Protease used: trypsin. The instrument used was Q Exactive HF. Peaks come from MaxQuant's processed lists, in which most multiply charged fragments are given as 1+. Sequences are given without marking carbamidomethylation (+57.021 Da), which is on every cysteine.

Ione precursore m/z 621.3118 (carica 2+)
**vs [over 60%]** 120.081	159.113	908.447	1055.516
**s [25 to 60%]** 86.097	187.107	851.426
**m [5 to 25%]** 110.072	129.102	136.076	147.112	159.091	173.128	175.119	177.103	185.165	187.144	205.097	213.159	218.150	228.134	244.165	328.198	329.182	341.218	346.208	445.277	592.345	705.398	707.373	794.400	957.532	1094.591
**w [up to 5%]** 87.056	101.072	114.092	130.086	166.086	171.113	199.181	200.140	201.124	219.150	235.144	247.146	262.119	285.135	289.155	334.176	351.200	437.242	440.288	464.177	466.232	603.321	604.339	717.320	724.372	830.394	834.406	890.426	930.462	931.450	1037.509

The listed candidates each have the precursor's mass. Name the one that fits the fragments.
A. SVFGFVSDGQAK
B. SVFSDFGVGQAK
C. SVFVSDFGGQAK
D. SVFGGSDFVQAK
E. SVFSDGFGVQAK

Option D, SVFGGSDFVQAK.

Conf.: secure
Identified fragments: Imm-Q = 101.072 | Imm-F = 120.081 | y1-H2O = 129.102 | y1-NH3 = 130.086 | y1 = 147.112 | a2 = 159.113 | int(FG-CO) = 177.103 | b2 = 187.107 | y2-H2O = 200.140 | y2-NH3 = 201.124 | int(FG) = 205.097 | y2 = 218.150 | int(VF-CO) = 219.150 | int(VQ) = 228.134 | int(VF) = 247.146 | int(FGG) = 262.119 | y3-H2O = 328.198 | y3-NH3 = 329.182 | b3 = 334.176 | y3 = 346.208 | y4 = 445.277 | y5 = 592.345 | y6 = 707.373 | y7 = 794.400 | y8-NH3 = 834.406 | y8 = 851.426 | y9 = 908.447 | y10-H2O = 1037.509 | y10 = 1055.516